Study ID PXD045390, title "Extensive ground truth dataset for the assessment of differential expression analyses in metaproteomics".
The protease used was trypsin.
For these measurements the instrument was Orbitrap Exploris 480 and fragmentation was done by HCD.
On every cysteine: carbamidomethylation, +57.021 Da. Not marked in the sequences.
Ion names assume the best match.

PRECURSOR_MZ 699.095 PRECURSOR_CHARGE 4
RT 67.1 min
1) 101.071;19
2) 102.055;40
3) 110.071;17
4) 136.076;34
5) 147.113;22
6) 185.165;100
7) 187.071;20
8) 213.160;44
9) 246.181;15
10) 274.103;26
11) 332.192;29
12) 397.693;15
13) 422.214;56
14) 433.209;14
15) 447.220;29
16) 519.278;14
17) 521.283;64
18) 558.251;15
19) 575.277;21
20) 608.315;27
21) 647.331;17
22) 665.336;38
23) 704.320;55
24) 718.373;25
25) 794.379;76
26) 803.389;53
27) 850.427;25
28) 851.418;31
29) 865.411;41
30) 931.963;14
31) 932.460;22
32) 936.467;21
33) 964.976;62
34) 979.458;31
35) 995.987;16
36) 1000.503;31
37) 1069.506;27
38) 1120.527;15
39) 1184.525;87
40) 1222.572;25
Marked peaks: 147.11 = y1 +K; 332.19 = y3 +GQ; 447.22 = y4 +N(+0.98); 575.28 = y5 +Q; 704.32 = y6 +E; 803.39 = y7 +V; 1222.57 = y11; 851.42 = y15 2+; 936.47 = y17 2+ +GI; 964.98 = y18 2+ +G; 1000.50 = y19 2+ +A; 422.21 = b4; 521.28 = b5 +V; 608.32 = b6 +S; 665.34 = b7 +G; 794.38 = b8 +E; 397.69 = b8 2+; 865.41 = b9 +A; 433.21 = b9 2+; 979.46 = b11 +GG; 850.43 = b18 2+; 931.96 = b19 2+ +Y; 995.99 = b20 2+ +Q; 558.25 = y5-NH3; 647.33 = b7-H2O; 187.07 = GE internal; 274.10 = SGE internal; 101.07 = immonium Q; 102.06 = immonium E; 110.07 = immonium H; 136.08 = immonium Y; 932.46 = b19 2+ M+1
Potential peptides: {"HANVVSGEAGGITQHIGAYQVEQN(+0.98)GQK": "confident, 98%"}
Modified residues: deamidation on N24 | Formula: C118H185N37O42 | Calculated mass: 2792.3478 Da | Backbone bonds with an ion: 18 of 26 | Precursor neutral mass: 2792.351 Da